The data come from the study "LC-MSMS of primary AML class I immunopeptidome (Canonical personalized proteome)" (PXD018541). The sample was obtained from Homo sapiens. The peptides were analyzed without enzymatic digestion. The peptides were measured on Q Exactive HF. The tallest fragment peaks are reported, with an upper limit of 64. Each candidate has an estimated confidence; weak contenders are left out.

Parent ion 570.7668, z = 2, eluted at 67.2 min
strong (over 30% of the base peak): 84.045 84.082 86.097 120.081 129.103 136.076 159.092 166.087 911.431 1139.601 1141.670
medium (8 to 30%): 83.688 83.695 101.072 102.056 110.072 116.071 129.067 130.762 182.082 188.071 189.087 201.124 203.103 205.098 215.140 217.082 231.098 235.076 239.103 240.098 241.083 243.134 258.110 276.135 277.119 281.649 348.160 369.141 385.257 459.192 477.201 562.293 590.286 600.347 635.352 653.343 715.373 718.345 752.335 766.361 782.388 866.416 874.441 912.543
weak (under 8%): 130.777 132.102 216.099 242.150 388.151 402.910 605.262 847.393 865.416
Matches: {"LESM(+15.99)IQEQF": "99%"}
Modifications: oxidation on M4 | Theoretical neutral mass: 1139.5169 Da | Precursor error: +1.9 ppm | Matched intensity: 34% | Backbone bonds with an ion: 6 of 8 | From protein: Alpha-adducin (ADD1, P35611) | Location: 71-79 | Observed mass: 1139.519 Da | Order taken from the database: L1-E2, S3-M4
Ion assignments:
- 120.081: immonium F
- 86.097: immonium L/I
- 166.087: y1+
- 84.045: immonium E-H2O
- 101.072: immonium Q
- 276.135: y2-H2O+
- 277.119: y2-NH3+
- 590.286: b5+
- 477.201: b4+
- 459.192: b4-H2O+
- 562.293: a5+
- 215.140: a2+
- 102.056: immonium E
- 243.134: b2+
- 718.345: b6+
- 348.160: int SM(+15.99)I
- 847.393: b7+